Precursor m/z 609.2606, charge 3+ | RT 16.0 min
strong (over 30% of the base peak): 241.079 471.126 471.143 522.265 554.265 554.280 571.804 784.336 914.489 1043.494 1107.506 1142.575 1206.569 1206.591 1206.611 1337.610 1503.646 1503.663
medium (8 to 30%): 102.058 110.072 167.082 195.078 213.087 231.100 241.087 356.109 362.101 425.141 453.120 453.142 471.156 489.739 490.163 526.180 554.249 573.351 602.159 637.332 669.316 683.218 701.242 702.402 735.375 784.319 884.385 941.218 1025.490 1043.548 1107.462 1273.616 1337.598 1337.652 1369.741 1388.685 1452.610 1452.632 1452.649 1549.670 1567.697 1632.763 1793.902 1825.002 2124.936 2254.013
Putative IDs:
  EEDDMVEM[Oxidation]EEERLR, probability 99%
Elemental formula: C71H116N20O32S2; Theoretical neutral mass: 1824.7506 Da; Explained intensity: 38%; Bonds covered: 8 of 13; Protein's organism: Homo sapiens
Fragment assignments: 554.265 (y8^2+) | 1206.569 (y9) | 471.143 (b4-H2O) | 522.265 (y8-CH4SO^2+) | 1107.506 (y8) | 1337.610 (y10) | 784.336 (y12^2+) | 241.079 (b2-H2O) | 1567.697 (y12) | 669.316 (y10^2+) | 356.109 (b3-H2O) | 702.402 (y5) | 1549.670 (y12-H2O) | 1452.649 (y11) | 231.100 (a2) | 362.101 (int. DDM) | 573.351 (y4) | 489.739 (y7^2+) | 701.242 (b6-H2O)

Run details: Sample species: Homo sapiens. Sample details: run type: fraction series; strain: IHW09023; material: HLA-homozygous B lymphoblastoid cells; medium: RPMI with 15% fetal bovine serum and sodium pyruvate; extract: HLA-DQ-bound peptides (SPVL3 antibody affinity eluate); fraction: RP-HPLC fraction 21. No protease digestion was performed before the peptides were measured. The mass spectrometer was TripleTOF 5600.